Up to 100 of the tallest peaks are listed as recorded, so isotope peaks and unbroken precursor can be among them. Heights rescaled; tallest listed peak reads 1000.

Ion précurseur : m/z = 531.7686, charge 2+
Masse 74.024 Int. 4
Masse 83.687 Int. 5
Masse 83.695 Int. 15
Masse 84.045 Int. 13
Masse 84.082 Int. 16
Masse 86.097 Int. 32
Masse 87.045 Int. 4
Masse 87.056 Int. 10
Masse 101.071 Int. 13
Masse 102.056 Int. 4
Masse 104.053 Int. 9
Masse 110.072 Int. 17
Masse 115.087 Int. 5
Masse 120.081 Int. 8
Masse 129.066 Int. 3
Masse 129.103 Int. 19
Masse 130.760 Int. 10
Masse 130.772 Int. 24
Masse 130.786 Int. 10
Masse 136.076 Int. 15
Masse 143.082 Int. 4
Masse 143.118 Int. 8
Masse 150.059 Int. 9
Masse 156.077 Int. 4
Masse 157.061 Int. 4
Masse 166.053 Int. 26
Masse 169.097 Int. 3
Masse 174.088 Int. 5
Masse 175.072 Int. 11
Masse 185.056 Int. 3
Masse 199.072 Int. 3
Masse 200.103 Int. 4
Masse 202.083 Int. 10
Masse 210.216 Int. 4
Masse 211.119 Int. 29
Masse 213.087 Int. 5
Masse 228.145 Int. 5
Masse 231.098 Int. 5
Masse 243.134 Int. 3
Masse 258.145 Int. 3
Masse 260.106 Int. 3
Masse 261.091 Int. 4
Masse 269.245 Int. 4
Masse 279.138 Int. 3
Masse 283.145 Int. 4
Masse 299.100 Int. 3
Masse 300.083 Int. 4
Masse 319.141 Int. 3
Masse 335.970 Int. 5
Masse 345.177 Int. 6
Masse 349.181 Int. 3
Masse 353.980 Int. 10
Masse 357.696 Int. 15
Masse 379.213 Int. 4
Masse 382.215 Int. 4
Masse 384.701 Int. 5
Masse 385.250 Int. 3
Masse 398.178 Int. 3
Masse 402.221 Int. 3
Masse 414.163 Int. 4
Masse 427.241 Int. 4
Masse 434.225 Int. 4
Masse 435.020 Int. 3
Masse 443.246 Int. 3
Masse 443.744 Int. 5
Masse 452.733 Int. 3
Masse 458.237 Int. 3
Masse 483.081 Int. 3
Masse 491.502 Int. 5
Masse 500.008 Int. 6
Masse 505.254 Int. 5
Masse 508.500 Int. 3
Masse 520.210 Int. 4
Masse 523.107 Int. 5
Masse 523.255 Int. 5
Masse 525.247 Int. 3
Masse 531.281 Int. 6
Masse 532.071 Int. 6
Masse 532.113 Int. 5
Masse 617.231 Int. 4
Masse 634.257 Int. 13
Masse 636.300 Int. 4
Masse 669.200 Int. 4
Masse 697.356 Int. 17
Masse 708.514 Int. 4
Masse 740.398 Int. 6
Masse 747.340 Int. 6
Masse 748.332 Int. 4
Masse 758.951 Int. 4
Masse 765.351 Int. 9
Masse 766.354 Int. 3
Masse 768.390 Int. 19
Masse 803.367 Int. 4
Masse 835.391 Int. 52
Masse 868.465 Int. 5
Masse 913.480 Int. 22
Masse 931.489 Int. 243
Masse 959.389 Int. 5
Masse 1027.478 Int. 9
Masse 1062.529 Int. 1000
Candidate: ARAQMRAQM
Probability: 0.90
Formula: C41H75N17O12S2; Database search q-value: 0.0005; Source protein: Melanoma-associated antigen D4 (MAGED4, Q96JG8); Residues: 628-636; Observed mass: 1061.523 Da; Order not fixed by the main ion series: A1-R2, A3-Q4, A7-Q8
Peak annotations: 150.06 = y1, 505.25 = y4, 636.30 = y5, 835.39 = y7, 228.15 = b2, 427.24 = b4, 357.70 = b6^2, 913.48 = b8, 260.11 = y2-H2O, 261.09 = y2-NH3, 747.34 = y6-NH3, 211.12 = b2-NH3, 697.36 = b6-NH3, 349.18 = b6-NH3^2, 768.39 = b7-NH3, 384.70 = b7-NH3^2, 523.26 = prec-NH3^2, 1062.53 = prec, 84.05 = Imm-Q-NH3, 101.07 = Imm-Q, 104.05 = Imm-M

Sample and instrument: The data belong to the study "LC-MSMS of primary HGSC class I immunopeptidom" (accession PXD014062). The sample was prepared from Homo sapiens. Sample details: material: ovarian tumor tissue; clinical group: high-grade serous ovarian carcinoma; extract: MHC class I immunoprecipitated peptides (W6/32). The peptides were analyzed without enzymatic digestion. Run on Q Exactive HF.